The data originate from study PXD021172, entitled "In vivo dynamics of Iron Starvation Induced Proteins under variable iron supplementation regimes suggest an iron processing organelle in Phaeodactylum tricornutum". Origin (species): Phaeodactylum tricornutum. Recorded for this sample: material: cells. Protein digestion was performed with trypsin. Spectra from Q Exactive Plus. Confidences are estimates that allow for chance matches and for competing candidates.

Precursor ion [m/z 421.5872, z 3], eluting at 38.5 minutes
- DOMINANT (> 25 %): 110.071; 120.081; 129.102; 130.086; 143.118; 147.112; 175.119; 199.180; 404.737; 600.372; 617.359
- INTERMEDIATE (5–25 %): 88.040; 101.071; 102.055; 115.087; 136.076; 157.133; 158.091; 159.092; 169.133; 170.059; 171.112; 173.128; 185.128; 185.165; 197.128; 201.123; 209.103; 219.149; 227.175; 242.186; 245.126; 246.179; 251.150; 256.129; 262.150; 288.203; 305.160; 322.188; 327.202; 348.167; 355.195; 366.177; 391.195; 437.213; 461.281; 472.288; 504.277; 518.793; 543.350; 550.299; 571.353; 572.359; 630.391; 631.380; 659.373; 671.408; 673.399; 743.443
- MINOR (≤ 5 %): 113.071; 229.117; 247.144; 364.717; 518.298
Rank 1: LIDLHAPSAVVK (0.99)
Mods: none; Molecular formula: C58H99N15O16; Theoretical neutral mass: 1261.7394 Da; Bonds covered: 8 of 11; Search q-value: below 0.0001; From protein: Small ribosomal subunit protein uS10 domain-containing protein (PTTT1_LOCUS33164, A0A8J9X5R5); Protein positions: 90-101; Organism: Phaeodactylum tricornutum; Order not fixed by the main ion series: P7-A9
Peak assignments: {"y1": 147.112, "y2": 246.179, "y3(2+)": 173.128, "y6": 600.372, "y7": 671.408, "y8(2+)": 404.737, "y9(2+)": 461.281, "y10(2+)": 518.793, "b2": 227.175, "y1-18": 129.102, "y1-17": 130.086, "y7-18(2+)": 327.202, "a2": 199.180, "int APS": 256.129, "int LHA": 322.188, "int PSAV": 355.195, "int DLH": 366.177, "int DLHA": 437.213, "imm. D": 88.040, "imm. H": 110.071}